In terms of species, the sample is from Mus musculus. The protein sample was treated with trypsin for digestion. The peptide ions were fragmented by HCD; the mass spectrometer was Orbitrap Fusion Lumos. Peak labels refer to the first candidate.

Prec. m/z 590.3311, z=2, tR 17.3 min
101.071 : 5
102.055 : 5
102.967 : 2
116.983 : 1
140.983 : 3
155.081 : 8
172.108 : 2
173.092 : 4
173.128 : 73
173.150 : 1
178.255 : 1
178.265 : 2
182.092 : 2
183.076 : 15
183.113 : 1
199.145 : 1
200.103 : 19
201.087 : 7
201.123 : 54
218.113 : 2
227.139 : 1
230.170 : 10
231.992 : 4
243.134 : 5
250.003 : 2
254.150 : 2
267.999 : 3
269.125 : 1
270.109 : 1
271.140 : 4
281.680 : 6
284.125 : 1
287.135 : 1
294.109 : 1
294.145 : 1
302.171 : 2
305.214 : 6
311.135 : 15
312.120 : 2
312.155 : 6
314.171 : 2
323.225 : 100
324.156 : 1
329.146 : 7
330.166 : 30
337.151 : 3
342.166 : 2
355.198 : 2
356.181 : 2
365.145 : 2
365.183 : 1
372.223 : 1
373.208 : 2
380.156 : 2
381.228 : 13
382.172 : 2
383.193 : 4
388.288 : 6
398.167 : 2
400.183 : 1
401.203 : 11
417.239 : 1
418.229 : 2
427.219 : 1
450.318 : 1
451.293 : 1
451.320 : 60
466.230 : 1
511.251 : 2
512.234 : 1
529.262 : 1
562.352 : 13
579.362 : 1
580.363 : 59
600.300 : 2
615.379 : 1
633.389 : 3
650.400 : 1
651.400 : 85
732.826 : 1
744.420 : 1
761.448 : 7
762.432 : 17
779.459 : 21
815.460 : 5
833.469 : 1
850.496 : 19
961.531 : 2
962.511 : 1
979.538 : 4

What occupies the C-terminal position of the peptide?
It is lysine (K).

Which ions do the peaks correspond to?
- y1, 451.320
- y5, 779.459
- y5-NH3, 762.432
- y5-H2O²⁺, 381.228
- b4, 401.203
- y5-H2O, 761.448
- whole tag, 305.214
- b2, 243.134
- a1, 102.055
- b4-H2O, 383.193
- b3, 314.171
- a4, 373.208

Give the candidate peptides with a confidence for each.
[+42.0106]-SLASGPSSK[+304.2071]
How sure: 95%

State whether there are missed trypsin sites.
Count: 0.

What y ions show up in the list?
y1 and y5.

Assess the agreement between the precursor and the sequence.
The mass error is +0.8 ppm, as the calculated m/z is 590.3307.